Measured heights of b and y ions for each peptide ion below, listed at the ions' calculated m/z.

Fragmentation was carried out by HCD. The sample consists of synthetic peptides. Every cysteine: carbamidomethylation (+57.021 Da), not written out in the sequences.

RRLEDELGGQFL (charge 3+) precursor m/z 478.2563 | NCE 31
132.102 (21.5) = y1
279.170 (15.7) = y2
335.685 (22.5) = b5 2+
400.206 (12.8) = b6 2+
456.749 (7.8) = b7 2+
485.259 (13.5) = b8 2+
513.770 (34.4) = b9 2+
577.799 (100.0) = b10 2+
651.333 (10.5) = b11 2+
670.363 (6.2) = b5
1026.533 (2.5) = b9

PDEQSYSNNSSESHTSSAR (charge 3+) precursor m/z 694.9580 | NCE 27
213.087 (56.8) = b2
329.667 (14.6) = y6 2+
342.130 (44.3) = b3
373.183 (12.3) = y7 2+
420.220 (21.0) = y4
470.188 (45.3) = b4
481.220 (18.5) = y9 2+
521.268 (33.8) = y5
557.220 (20.3) = b5
581.758 (14.8) = y11 2+
638.779 (34.2) = y12 2+
658.327 (12.5) = y6
682.295 (88.2) = y13 2+
720.284 (11.7) = b6
745.359 (33.0) = y7
763.827 (77.6) = y14 2+
807.343 (100.0) = y15 2+
871.372 (43.0) = y16 2+
935.894 (62.5) = y17 2+
961.433 (18.9) = y9
993.407 (45.6) = y18 2+
1048.465 (15.8) = y10

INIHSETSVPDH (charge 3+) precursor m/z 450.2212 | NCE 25
156.077 (27.6) = y1
184.582 (7.6) = y3 2+
228.134 (10.6) = b2
234.116 (3.0) = y4 2+
239.642 (0.4) = b4 2+
271.104 (7.5) = y2
277.632 (0.7) = y5 2+
283.158 (0.7) = b5 2+
328.156 (2.0) = y6 2+
341.218 (0.5) = b3
347.680 (3.4) = b6 2+
368.156 (100.0) = y3
398.203 (2.6) = b7 2+
436.193 (0.2) = y8 2+
441.719 (2.0) = b8 2+
467.225 (14.0) = y4
478.277 (3.2) = b4
491.254 (0.4) = b9 2+
504.723 (29.2) = y9 2+
554.257 (13.3) = y5
561.265 (25.3) = y10 2+
565.309 (1.8) = b5
618.286 (92.8) = y11 2+
655.305 (9.4) = y6
694.352 (6.1) = b6
784.347 (2.4) = y7
795.400 (3.7) = b7
871.379 (11.9) = y8
882.432 (9.9) = b8
981.500 (0.7) = b9
1008.438 (3.5) = y9

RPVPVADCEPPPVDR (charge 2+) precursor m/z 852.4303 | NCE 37
175.119 (94.1) = y1
254.161 (9.5) = b2
680.373 (100.0) = y6
735.415 (49.5) = b7
969.446 (36.4) = y8
1024.488 (55.6) = b9
1529.742 (16.5) = b14
1547.752 (16.2) = y14

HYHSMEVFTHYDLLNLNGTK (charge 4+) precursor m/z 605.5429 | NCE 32
147.113 (17.0) = y1
219.598 (17.7) = b3 2+
248.160 (12.3) = y2
263.114 (56.6) = b4 2+
266.658 (1.0) = y5 2+
301.130 (56.1) = b2
305.182 (28.8) = y3
328.634 (19.0) = b5 2+
393.155 (74.7) = b6 2+
419.225 (45.8) = y4
423.854 (12.8) = b10 3+
438.188 (24.7) = b3
442.690 (30.7) = b7 2+
478.208 (2.1) = b11 3+
516.224 (12.2) = b8 2+
516.551 (67.4) = b12 3+
525.220 (31.6) = b4
532.309 (42.9) = y5
554.245 (4.3) = b13 3+
566.748 (12.3) = b9 2+
629.954 (1.9) = b15 3+
635.277 (14.5) = b10 2+
644.338 (29.4) = y11 2+
646.352 (100.0) = y6
656.261 (9.0) = b5
694.862 (14.6) = y12 2+
716.809 (9.0) = b11 2+
759.436 (42.3) = y7
768.396 (29.3) = y13 2+
774.322 (97.8) = b12 2+
785.304 (27.9) = b6
817.930 (29.9) = y14 2+
830.864 (58.0) = b13 2+
872.520 (27.4) = y8
882.452 (30.6) = y15 2+
884.372 (16.6) = b7
887.406 (11.6) = b14 2+
944.428 (15.7) = b15 2+
947.972 (6.9) = y16 2+
987.547 (46.4) = y9
991.488 (3.8) = y17 2+
1031.440 (7.0) = b8
1132.488 (10.6) = b9
1150.610 (35.9) = y10
1287.669 (7.6) = y11
1388.717 (3.8) = y12

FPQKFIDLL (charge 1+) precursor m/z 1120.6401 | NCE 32
245.128 (36.5) = b2
373.187 (45.2) = b3
501.282 (100.0) = b4
620.365 (27.7) = y5
648.350 (84.7) = b5
748.460 (28.6) = y6
761.434 (61.2) = b6
876.461 (60.2) = b7
973.572 (13.9) = y8
989.545 (40.5) = b8

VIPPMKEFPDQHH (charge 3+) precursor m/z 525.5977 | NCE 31
156.077 (63.8) = y1
213.160 (21.5) = b2
293.136 (5.0) = y2
317.141 (17.3) = y5 2+
390.675 (2.0) = y6 2+
421.194 (8.7) = y3
519.244 (4.9) = y8 2+
536.221 (5.1) = y4
584.764 (4.4) = y9 2+
633.290 (68.0) = y10 2+
681.817 (100.0) = y11 2+
780.342 (5.9) = y6
909.385 (4.0) = y7
1037.480 (2.7) = y8
1168.520 (1.5) = y9
1265.573 (1.3) = y10

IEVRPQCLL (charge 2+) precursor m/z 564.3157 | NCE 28
132.102 (17.7) = y1
243.134 (60.8) = b2
245.186 (20.9) = y2
342.202 (3.9) = b3
362.211 (5.6) = b6 2+
405.217 (8.6) = y3
442.226 (94.1) = b7 2+
498.303 (30.3) = b4
498.768 (25.1) = b8 2+
630.328 (13.6) = y5
723.415 (40.8) = b6
786.429 (20.6) = y6
883.445 (100.0) = b7
885.497 (77.3) = y7
996.530 (41.9) = b8
1014.540 (37.1) = y8

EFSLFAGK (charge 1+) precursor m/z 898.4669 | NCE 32
147.113 (18.3) = y1
204.134 (33.7) = y2
275.171 (100.0) = y3
277.118 (22.1) = b2
364.150 (25.7) = b3
422.240 (85.7) = y4
477.234 (11.9) = b4
535.324 (16.6) = y5

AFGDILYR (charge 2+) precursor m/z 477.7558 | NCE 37
175.119 (24.3) = y1
219.113 (15.1) = b2
276.134 (2.4) = b3
338.182 (13.2) = y2
391.161 (1.1) = b4
451.266 (20.1) = y3
564.350 (63.6) = y4
679.377 (15.1) = y5
736.399 (100.0) = y6
883.467 (7.9) = y7